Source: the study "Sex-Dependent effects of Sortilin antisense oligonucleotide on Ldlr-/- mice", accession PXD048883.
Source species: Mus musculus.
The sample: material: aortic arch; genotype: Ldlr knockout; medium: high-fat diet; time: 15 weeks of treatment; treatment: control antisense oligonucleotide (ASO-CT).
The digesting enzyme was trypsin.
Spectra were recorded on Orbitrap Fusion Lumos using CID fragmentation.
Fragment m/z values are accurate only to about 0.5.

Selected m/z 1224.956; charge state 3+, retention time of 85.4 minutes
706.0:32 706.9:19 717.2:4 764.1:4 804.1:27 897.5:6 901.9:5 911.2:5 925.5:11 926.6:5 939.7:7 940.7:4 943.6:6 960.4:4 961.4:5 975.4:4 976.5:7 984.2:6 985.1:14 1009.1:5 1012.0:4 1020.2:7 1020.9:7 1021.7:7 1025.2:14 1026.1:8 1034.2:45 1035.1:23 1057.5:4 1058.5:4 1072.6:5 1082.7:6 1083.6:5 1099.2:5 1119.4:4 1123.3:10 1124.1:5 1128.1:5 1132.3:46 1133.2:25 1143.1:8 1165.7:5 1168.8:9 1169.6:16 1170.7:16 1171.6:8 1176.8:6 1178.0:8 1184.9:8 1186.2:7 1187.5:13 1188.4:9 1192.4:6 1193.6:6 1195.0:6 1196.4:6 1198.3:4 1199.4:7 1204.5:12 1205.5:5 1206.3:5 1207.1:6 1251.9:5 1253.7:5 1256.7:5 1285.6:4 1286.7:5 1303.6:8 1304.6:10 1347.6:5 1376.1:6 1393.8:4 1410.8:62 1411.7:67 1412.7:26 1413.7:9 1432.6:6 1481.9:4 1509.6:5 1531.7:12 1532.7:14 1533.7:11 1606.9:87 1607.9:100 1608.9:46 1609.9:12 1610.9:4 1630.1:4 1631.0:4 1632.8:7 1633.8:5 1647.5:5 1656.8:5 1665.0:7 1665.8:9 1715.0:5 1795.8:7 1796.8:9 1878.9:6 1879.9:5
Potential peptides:
1) FVPREEGPYEVEVTYDGVPVPGSPFPLEAVAPTK (90%)
Explained intensity: 55%
Protein: Filamin-A (Flna, Q8BTM8)
Organism: Mus musculus
Measured neutral mass: 3671.846 Da
Order taken from the database: F1-E10, D16-V18, P21-G22, P26-K34
Annotated peaks: 925.5 y(9)+, 1072.6 y(10)+, 1169.6 y(11)+, 1256.7 y(12)+, 1410.8 y(14)+, 706.0 y(14)++, 1606.9 y(16)+, 804.1 y(16)++, 939.7 y(19)++, 1204.5 b(10)+, 1303.6 b(11)+, 1432.6 b(12)+, 1531.7 b(13)+, 1632.8 b(14)+, 1795.8 b(15)+, 1034.2 b(18)++, 1082.7 b(19)++, 1132.3 b(20)++, 1057.5 b(9)-H2O+, 1058.5 b(9)-NH3+, 1187.5 b(10)-NH3+, 1285.6 b(11)-H2O+, 1025.2 b(18)-H2O++, 926.6 y(9)+ isotope, 1188.4 b(10)-NH3+ isotope, 1205.5 b(10)+ isotope, 1411.7 y(14)+ isotope, 1532.7 b(13)+ isotope, 1607.9 y(16)+ isotope, 1633.8 b(14)+ isotope, 1796.8 b(15)+ isotope